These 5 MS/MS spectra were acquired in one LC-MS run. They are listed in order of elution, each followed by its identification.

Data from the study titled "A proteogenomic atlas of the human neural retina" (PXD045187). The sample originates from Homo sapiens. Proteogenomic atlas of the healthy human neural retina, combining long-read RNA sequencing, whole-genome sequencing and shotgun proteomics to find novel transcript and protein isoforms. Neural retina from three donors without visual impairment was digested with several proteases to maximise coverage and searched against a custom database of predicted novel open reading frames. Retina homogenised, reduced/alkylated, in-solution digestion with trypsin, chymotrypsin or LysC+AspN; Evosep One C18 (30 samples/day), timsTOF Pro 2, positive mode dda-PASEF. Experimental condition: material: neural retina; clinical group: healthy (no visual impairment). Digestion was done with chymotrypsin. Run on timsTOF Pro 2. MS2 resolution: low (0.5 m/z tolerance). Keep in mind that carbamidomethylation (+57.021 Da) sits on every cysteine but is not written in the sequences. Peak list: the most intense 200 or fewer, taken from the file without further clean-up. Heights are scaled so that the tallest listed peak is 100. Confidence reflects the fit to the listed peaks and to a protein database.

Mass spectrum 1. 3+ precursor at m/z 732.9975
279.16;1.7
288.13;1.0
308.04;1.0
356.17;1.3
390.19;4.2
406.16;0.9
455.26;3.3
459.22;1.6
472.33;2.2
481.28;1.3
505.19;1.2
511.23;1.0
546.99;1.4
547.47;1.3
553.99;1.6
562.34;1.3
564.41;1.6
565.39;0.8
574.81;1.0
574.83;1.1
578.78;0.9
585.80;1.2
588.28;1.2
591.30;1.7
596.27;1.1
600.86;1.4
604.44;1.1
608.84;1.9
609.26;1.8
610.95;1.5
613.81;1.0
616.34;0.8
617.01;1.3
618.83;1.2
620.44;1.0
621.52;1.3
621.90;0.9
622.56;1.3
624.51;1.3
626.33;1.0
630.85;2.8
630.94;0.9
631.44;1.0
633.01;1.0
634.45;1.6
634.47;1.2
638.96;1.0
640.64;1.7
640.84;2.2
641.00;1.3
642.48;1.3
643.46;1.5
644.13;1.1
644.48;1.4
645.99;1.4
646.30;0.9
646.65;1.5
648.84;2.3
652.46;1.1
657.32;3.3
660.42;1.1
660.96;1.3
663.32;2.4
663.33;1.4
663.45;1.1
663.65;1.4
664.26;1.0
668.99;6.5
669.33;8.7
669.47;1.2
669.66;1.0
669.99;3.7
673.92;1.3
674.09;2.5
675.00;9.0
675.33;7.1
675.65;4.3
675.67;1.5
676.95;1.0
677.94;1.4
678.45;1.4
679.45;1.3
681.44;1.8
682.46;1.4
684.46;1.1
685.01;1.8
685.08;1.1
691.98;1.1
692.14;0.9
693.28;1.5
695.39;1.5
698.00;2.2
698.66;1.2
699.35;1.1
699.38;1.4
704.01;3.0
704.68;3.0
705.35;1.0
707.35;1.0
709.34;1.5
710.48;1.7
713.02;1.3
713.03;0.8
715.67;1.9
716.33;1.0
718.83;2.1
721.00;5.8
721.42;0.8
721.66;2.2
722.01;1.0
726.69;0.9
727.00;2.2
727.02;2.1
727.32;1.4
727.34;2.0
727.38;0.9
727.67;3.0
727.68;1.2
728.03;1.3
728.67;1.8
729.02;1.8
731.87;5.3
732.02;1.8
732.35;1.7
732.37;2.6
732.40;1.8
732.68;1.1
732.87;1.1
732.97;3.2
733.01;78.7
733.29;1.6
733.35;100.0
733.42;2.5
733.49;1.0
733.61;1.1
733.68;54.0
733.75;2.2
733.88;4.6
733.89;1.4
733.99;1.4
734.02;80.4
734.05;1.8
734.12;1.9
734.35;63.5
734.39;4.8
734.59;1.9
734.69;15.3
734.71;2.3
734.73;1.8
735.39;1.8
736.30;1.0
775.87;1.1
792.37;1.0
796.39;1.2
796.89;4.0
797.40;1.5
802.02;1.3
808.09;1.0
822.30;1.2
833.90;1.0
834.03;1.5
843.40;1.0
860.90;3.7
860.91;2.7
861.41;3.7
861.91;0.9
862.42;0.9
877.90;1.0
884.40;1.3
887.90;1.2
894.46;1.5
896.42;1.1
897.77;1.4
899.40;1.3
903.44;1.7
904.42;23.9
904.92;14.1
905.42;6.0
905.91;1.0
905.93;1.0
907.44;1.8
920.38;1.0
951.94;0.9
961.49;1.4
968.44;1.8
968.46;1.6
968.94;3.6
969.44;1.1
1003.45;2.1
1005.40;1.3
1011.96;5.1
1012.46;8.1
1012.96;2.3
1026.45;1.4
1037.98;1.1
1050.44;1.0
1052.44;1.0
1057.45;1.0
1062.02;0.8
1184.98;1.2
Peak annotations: {"390.19": "b4", "591.30": "y5", "630.85": "y12^2+", "669.33": "y19-H2O^3+ or y19-NH3^3+", "727.02": "precursor-H2O^3+", "822.30": "b8", "860.90": "y16^2+", "904.42": "y8 or y17^2+", "961.49": "y9", "968.94": "y18^2+", "1012.46": "y19^2+", "1050.44": "b10"}
Suggested sequence: SSSQSEESDLGEGGKKRESEA
Match probability: 90%
Monoisotopic mass: 2195.9778 Da
Error: -3.3 ppm
Intensity explained: 8%

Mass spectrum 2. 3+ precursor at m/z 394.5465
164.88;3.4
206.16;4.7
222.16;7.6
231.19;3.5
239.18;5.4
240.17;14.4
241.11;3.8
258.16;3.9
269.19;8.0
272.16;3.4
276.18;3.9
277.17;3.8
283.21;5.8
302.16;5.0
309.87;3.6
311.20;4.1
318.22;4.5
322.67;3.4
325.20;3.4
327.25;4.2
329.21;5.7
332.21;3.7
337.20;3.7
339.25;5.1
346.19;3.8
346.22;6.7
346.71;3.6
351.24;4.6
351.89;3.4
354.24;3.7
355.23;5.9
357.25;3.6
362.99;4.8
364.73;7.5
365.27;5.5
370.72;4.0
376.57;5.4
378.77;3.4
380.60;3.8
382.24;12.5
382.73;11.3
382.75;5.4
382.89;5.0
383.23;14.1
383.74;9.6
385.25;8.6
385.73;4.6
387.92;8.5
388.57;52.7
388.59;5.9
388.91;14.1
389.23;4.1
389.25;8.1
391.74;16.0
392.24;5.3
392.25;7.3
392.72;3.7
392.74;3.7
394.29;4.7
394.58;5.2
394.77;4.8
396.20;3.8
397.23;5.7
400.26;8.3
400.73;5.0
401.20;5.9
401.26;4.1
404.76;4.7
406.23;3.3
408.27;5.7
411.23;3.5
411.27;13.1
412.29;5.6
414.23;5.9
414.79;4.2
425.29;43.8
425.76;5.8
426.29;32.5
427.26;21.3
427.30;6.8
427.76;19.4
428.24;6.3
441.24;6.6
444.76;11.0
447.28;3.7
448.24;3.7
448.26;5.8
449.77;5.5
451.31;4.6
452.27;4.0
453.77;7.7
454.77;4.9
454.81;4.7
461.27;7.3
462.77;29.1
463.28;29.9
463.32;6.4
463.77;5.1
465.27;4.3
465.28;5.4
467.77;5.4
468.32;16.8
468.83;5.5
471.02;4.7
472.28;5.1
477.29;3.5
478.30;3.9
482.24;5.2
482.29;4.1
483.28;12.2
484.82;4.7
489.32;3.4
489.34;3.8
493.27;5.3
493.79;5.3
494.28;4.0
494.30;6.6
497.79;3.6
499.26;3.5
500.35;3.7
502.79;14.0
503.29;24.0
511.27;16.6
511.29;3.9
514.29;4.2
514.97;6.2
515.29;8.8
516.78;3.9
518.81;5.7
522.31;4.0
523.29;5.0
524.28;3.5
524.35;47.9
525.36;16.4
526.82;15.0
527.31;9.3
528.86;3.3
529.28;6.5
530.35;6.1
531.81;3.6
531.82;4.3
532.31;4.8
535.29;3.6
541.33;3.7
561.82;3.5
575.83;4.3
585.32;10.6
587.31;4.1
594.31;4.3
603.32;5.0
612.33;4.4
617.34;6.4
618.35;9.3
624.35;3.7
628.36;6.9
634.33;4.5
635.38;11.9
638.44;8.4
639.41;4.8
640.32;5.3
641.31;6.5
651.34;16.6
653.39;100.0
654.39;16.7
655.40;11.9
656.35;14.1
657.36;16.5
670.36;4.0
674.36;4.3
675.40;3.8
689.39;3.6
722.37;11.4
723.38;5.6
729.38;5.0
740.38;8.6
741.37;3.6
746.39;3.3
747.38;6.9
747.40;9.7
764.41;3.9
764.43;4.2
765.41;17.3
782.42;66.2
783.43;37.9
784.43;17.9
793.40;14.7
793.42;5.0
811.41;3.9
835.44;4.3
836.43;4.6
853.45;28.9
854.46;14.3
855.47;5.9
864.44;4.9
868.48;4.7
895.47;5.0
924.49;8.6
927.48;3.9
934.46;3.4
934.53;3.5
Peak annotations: {"240.17": "b2-H2O", "258.16": "b2", "269.19": "y2", "329.21": "b3", "382.24": "b4-H2O", "388.57": "precursor-H2O^3+", "391.74": "y6^2+", "400.26": "b4", "425.29": "y3", "462.77": "y8^2+", "511.27": "b5-H2O", "524.35": "y4", "525.36": "y4 M+1", "526.82": "y9^2+", "529.28": "b5", "635.38": "y5-H2O", "653.39": "y5", "654.39": "y5 M+1", "765.41": "y6-NH3", "782.42": "y6", "783.43": "y6 M+1", "853.45": "y7", "854.46": "y7 M+1", "924.49": "y8"}
Suggested sequence: EKAAEEVRHL
Match probability: 99%
Monoisotopic mass: 1180.6200 Da
Error: -2.0 ppm
Intensity explained: 35%

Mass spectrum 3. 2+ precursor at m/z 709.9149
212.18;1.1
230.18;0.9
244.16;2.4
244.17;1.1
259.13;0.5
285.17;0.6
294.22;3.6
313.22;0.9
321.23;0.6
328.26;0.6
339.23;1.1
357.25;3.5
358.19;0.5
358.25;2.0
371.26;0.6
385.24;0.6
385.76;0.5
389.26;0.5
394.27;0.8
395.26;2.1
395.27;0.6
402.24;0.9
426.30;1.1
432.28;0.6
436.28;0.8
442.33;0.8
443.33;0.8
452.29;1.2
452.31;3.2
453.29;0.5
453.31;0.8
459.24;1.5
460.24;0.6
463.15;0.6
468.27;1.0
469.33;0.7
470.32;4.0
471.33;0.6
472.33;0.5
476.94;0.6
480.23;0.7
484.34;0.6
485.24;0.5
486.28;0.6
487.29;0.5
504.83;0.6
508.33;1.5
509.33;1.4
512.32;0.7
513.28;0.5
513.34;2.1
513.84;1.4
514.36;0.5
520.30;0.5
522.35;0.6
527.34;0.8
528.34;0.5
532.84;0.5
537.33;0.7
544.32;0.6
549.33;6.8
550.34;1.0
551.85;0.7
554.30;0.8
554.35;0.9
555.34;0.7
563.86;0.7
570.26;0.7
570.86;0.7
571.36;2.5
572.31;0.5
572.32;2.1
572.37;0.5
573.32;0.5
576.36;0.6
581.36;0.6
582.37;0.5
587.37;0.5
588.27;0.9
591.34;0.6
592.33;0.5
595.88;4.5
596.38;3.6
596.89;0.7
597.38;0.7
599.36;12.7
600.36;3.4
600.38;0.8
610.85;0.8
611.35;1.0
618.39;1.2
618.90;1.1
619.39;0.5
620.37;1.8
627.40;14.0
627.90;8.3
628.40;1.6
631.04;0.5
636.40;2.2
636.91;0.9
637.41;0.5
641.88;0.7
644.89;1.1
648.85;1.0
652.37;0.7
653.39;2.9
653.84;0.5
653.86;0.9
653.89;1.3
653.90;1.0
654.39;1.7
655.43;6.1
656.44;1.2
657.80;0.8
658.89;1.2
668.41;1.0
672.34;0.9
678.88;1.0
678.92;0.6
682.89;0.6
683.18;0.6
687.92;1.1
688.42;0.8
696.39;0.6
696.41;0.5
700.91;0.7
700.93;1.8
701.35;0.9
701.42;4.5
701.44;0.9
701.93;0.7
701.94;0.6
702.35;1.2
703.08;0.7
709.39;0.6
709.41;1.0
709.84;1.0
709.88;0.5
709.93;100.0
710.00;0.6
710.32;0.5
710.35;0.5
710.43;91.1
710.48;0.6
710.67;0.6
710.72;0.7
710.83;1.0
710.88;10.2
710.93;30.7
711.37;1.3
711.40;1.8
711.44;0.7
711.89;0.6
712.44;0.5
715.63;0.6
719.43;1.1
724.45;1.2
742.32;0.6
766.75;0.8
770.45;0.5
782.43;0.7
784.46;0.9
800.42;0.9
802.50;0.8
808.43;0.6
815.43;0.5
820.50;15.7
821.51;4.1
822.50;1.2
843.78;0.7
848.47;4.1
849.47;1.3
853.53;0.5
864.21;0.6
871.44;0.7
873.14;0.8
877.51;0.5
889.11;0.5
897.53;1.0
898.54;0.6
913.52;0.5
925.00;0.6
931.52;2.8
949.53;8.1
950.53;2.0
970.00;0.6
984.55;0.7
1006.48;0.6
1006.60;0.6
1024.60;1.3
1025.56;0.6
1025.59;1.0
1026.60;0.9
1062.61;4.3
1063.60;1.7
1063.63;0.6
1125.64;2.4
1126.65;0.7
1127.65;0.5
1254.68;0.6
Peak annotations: {"294.22": "y2", "339.23": "b3-H2O", "357.25": "b3", "358.19": "b3 M+1", "395.26": "y3", "442.33": "a4", "452.31": "b4-H2O", "470.32": "b4", "471.33": "b4 M+1", "508.33": "y4", "571.36": "a5", "581.36": "b5-H2O", "595.88": "y10^2+", "599.36": "b5", "600.36": "b5 M+1", "627.40": "b11^2+", "636.40": "y5", "653.39": "y11^2+", "696.39": "b6", "700.93": "precursor-H2O^2+", "802.50": "y7-H2O", "820.50": "y7", "821.51": "y7 M+1", "931.52": "y8-H2O", "949.53": "y8", "950.53": "y8 M+1", "1006.60": "b9-H2O", "1024.60": "b9", "1025.56": "b9 M+1", "1062.61": "y9", "1063.60": "y9 M+1", "1125.64": "b10", "1126.65": "b10 M+1"}
Suggested sequence: LDKLEPSKITKF
Match probability: 99%
Monoisotopic mass: 1417.8181 Da
Error: -2.0 ppm
Intensity explained: 22%

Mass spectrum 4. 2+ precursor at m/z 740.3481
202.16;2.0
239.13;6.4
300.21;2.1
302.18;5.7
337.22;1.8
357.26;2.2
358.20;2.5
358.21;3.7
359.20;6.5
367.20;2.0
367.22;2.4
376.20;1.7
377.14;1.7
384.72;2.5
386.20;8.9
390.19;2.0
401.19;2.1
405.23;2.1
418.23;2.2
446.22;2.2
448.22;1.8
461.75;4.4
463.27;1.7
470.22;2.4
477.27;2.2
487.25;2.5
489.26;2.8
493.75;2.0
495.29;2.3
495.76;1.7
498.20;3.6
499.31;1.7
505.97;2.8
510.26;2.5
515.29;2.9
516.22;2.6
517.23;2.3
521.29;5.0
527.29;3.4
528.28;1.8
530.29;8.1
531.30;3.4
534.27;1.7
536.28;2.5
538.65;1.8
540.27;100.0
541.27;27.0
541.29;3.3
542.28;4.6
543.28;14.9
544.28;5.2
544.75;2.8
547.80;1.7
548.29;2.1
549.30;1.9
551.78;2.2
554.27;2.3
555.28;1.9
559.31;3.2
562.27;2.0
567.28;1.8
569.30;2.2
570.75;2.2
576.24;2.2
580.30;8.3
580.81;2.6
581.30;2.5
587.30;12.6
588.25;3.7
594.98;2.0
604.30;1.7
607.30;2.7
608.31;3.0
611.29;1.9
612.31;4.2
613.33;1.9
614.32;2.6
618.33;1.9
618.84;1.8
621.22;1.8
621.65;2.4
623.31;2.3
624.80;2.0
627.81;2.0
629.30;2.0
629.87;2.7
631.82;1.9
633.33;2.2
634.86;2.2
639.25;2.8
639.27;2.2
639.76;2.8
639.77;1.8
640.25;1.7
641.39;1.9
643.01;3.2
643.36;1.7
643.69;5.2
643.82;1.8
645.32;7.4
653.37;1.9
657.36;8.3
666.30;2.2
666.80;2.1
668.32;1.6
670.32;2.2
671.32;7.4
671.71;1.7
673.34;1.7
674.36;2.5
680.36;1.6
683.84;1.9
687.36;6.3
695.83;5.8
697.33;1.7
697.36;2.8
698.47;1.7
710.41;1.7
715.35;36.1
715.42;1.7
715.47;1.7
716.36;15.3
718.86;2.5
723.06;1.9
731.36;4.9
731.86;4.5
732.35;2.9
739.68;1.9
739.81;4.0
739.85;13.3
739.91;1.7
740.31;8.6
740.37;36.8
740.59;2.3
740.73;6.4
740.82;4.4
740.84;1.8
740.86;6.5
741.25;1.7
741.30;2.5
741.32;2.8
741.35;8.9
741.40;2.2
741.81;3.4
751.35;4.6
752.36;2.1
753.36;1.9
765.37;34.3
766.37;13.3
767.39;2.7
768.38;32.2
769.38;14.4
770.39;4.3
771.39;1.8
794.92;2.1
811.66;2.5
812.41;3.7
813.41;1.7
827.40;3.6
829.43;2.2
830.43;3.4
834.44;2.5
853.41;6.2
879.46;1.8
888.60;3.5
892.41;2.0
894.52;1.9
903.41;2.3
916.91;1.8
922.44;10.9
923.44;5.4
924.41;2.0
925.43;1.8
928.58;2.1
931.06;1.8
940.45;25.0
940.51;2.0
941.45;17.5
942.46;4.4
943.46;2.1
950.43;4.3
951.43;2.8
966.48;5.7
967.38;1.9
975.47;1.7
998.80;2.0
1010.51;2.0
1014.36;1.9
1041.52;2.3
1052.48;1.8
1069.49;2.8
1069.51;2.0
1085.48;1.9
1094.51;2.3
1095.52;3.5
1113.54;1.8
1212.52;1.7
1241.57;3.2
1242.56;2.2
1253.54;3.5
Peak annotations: {"239.13": "y2", "367.22": "b4", "386.20": "y3", "530.29": "b5", "531.30": "b5 M+1", "540.27": "y5", "541.27": "y5 M+1", "559.31": "a6", "569.30": "b6-H2O", "587.30": "b6", "588.25": "b6 M+1", "697.36": "b7-H2O", "715.35": "b7", "765.37": "y7", "766.37": "y7 M+1", "812.41": "b8", "813.41": "b8 M+1", "922.44": "b9-H2O", "940.45": "b9", "950.43": "y9", "951.43": "y9 M+1", "1094.51": "b11", "1241.57": "b12", "1242.56": "b12 M+1"}
Suggested sequence: TAPPYGQPQPGFGY
Match probability: 99%
Monoisotopic mass: 1478.6830 Da
Error: -0.9 ppm
Intensity explained: 34%

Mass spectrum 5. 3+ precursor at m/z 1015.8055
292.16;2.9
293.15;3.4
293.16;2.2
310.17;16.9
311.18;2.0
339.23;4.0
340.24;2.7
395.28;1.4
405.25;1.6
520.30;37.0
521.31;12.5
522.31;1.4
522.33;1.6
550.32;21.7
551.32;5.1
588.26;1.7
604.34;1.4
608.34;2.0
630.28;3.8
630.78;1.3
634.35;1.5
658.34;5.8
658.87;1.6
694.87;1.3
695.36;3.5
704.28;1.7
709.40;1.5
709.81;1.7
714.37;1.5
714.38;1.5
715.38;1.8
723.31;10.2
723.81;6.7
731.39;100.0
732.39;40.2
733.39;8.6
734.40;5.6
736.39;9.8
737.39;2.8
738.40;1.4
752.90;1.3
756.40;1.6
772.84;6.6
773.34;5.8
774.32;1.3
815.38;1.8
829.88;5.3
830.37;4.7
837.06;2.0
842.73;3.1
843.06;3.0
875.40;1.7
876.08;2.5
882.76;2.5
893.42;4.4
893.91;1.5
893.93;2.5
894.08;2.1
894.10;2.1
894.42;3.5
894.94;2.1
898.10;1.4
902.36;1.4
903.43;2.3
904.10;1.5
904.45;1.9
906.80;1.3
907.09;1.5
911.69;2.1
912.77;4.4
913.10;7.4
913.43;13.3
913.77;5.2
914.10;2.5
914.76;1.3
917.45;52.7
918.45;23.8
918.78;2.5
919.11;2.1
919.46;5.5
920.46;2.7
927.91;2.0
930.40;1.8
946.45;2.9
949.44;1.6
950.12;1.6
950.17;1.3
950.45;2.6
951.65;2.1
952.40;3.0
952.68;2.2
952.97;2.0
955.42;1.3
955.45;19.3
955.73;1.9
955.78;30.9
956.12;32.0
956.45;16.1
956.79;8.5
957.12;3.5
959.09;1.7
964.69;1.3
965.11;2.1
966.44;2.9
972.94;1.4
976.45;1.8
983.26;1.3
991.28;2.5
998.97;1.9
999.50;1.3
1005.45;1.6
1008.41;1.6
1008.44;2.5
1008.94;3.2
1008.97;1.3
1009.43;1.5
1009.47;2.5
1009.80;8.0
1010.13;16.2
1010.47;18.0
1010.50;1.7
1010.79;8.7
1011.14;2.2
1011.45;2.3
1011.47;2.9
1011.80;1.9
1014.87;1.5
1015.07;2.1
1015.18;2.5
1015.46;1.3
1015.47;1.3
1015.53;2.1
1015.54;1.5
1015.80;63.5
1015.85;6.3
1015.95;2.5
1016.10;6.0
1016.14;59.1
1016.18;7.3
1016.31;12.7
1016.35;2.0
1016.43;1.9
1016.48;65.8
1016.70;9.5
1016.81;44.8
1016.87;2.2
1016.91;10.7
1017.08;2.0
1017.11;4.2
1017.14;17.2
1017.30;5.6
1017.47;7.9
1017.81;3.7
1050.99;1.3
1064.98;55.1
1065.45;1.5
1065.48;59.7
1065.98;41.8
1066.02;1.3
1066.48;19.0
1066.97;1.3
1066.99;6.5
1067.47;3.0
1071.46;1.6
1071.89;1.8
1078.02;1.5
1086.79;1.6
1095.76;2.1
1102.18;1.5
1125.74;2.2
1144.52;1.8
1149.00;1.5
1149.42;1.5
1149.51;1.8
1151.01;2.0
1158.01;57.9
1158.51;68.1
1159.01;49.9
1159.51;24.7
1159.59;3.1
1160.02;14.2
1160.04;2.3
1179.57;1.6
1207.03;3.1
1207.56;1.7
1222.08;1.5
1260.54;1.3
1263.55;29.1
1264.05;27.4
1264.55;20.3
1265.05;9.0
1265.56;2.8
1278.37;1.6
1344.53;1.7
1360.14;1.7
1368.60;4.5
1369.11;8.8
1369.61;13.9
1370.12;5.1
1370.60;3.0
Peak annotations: {"310.17": "y2", "520.30": "y4", "521.31": "y4 M+1", "723.31": "b14^2+", "731.39": "y6", "732.39": "y6 M+1", "917.45": "y7", "918.45": "y7 M+1", "955.78": "b26^3+", "1010.13": "precursor-H2O^3+", "1065.48": "b20^2+", "1158.51": "b21^2+", "1263.55": "b23^2+", "1369.11": "b25^2+"}
Suggested sequence: FTDHSDAGADELGEVIKDDIWPNPLQY
Match probability: 99%
Monoisotopic mass: 3044.4040 Da
Error: -3.0 ppm
Intensity explained: 30%